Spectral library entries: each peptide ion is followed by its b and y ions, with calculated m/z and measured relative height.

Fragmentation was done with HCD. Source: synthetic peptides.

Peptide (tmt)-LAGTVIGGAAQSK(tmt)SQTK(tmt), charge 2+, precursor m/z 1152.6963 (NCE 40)
> m/z 1633.964 I 19 y12
> m/z 1520.880 I 26 y11
> m/z 1335.800 I 14 y8
> m/z 1136.704 I 32 y6
> m/z 981.573 I 20 y16^2
> m/z 969.593 I 30 b9
> m/z 898.556 I 15 b8
> m/z 841.534 I 16 b7
> m/z 817.486 I 14 y12^2
> m/z 784.513 I 31 b6
> m/z 692.414 I 31 y4
> m/z 671.429 I 71 b5
> m/z 572.361 I 100 b4
> m/z 477.323 I 23 y2
> m/z 471.313 I 48 b3
> m/z 414.291 I 37 b2
> m/z 376.276 I 83 y1
> m/z 343.254 I 77 b1

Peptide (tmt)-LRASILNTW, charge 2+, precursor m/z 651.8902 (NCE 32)
> m/z 1098.683 I 30 b8
> m/z 997.636 I 77 b7
> m/z 960.526 I 6 y8
> m/z 883.593 I 51 b6
> m/z 770.509 I 27 b5
> m/z 657.424 I 7 b4
> m/z 570.393 I 3 b3
> m/z 549.845 I 100 b8^2
> m/z 499.321 I 100 b7^2
> m/z 442.300 I 26 b6^2
> m/z 420.188 I 5 y3
> m/z 385.758 I 11 b5^2
> m/z 343.254 I 3 b1
> m/z 329.216 I 5 b4^2
> m/z 306.145 I 52 y2
> m/z 205.097 I 36 y1

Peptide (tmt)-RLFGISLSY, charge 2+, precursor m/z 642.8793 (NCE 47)
> m/z 1016.645 I 1 b7
> m/z 903.561 I 23 b6
> m/z 816.529 I 18 b5
> m/z 703.445 I 61 b4
> m/z 646.424 I 14 b3
> m/z 508.826 I 3 b7^2
> m/z 499.355 I 7 b2
> m/z 452.284 I 32 b6^2
> m/z 408.768 I 20 b5^2
> m/z 386.271 I 38 b1
> m/z 352.226 I 61 b4^2
> m/z 269.113 I 43 y2
> m/z 182.081 I 100 y1

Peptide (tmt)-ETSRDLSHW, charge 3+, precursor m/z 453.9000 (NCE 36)
> m/z 1018.537 I 13 b7
> m/z 931.505 I 3 b6
> m/z 818.421 I 8 b5
> m/z 703.394 I 2 b4
> m/z 657.299 I 3 y5
> m/z 578.301 I 29 b8^2
> m/z 547.292 I 15 b3
> m/z 509.772 I 100 b7^2
> m/z 466.256 I 22 b6^2
> m/z 460.260 I 14 b2
> m/z 429.188 I 3 y3
> m/z 409.714 I 94 b5^2
> m/z 359.213 I 16 b1
> m/z 352.200 I 10 b4^2
> m/z 342.156 I 11 y2
> m/z 205.097 I 23 y1

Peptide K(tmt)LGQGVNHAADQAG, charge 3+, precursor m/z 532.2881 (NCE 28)
> m/z 812.519 I 4 b6
> m/z 724.894 I 100 b12^2
> m/z 713.451 I 3 b5
> m/z 660.865 I 50 b11^2
> m/z 656.429 I 5 b4
> m/z 603.351 I 25 b10^2
> m/z 567.833 I 13 b9^2
> m/z 528.371 I 13 b3
> m/z 471.349 I 23 b2
> m/z 406.763 I 3 b6^2
> m/z 328.718 I 7 b4^2
> m/z 275.135 I 2 y3
> m/z 264.689 I 2 b3^2
> m/z 236.178 I 2 b2^2
> m/z 147.076 I 18 y2

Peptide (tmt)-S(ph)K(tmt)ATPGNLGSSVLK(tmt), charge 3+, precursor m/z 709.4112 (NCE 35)
> m/z 1200.715 I 27 y10
> m/z 1103.662 I 6 y9
> m/z 1046.641 I 7 y8
> m/z 932.598 I 16 y7
> m/z 865.532 I 4 y13^2
> m/z 819.514 I 62 y6
> m/z 762.492 I 27 y5
> m/z 686.904 I 9 y12^2
> m/z 682.871 I 5 b9^2
> m/z 675.460 I 33 y4
> m/z 654.360 I 14 b8^2
> m/z 651.385 I 7 y11^2
> m/z 600.861 I 13 y10^2
> m/z 597.818 I 27 b7^2
> m/z 588.428 I 28 y3
> m/z 489.360 I 77 y2
> m/z 463.759 I 13 b4^2
> m/z 413.235 I 17 b3^2
> m/z 397.169 I 11 b1
> m/z 377.717 I 6 b2^2
> m/z 376.276 I 100 y1